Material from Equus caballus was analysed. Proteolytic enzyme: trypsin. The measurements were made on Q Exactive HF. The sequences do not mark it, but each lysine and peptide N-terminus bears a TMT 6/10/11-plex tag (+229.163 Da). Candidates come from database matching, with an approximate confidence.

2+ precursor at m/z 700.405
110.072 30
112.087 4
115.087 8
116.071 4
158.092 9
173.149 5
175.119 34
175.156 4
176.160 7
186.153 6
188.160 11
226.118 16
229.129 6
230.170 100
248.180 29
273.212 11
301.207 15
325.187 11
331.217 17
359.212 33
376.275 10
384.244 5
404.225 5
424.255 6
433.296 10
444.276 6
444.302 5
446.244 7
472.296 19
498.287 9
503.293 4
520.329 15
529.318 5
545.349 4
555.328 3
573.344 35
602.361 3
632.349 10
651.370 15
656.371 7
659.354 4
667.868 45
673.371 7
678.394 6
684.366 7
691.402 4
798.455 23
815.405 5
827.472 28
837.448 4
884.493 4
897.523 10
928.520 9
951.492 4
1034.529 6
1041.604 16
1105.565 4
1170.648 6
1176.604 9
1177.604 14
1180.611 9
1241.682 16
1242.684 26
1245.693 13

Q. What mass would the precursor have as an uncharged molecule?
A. 1398.795 Da, the result of (m/z minus 1.00728) times 2.

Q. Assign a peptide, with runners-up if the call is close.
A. ELTPQVVSAAR
Conf.: high

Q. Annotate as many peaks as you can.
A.
- Imm-R-NH3, 112.087
- y1-NH3, 158.092
- y1, 175.119
- y2-NH3, 229.129
- whole tag, 230.170
- int(PQV), 325.187
- a1, 331.217
- b1, 359.212
- y4, 404.225
- int(PQVV), 424.255
- a2, 444.302
- b2, 472.296
- y5, 503.293
- a3, 545.349
- b3-H2O, 555.328
- b3, 573.344
- y6, 602.361
- precursor-H2O^2, 691.402
- b5, 798.455
- y8, 827.472
- b6, 897.523
- y9, 928.520
- y10, 1041.604